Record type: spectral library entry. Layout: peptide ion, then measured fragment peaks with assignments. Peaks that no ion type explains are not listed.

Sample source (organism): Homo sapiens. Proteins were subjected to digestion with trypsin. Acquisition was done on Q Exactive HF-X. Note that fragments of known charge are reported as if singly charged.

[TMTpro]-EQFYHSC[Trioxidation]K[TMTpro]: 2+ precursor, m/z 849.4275
110.072 4 imm(H)
120.081 2 imm(F)
225.099 1 int HS
305.214 16 tag ion
406.263 4 a1+
434.257 18 b1+
434.295 1 y1-NH3+
451.321 100 y1+
534.322 3 a2+
562.317 21 b2+
584.304 3 y2-H2O+
602.314 12 y2+
681.391 10 a3+
689.346 5 y3+
709.385 25 b3+
808.394 1 y4-H2O+
826.405 7 y4+
844.453 12 a4+
872.449 30 b4+
981.514 9 a5+
989.471 4 y5+
1009.508 21 b5+
1068.544 7 a6+
1078.528 6 b6-H2O+
1096.540 19 b6+
1136.538 2 y6+
Chance of being right: 90%

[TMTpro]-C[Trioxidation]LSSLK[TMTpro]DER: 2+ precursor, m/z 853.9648
175.119 35 y1+
304.162 82 y2+
305.214 24 tag ion
419.189 24 y3+
456.209 23 b1+
541.300 3 a2+
548.338 3 int K[TMTpro]D
569.293 11 b2+
638.314 5 b3-H2O+
656.326 5 b3+
844.962 3 p-H2O++
851.491 25 y4+
964.578 16 y5+
1051.607 38 y6+
1120.629 6 y7-H2O+
1121.613 8 y7-NH3+
1138.640 100 y7+
1233.711 4 y8-H2O+
1234.698 6 y8-NH3+
1251.724 71 y8+
1706.927 32 p+
Chance of being right: 90%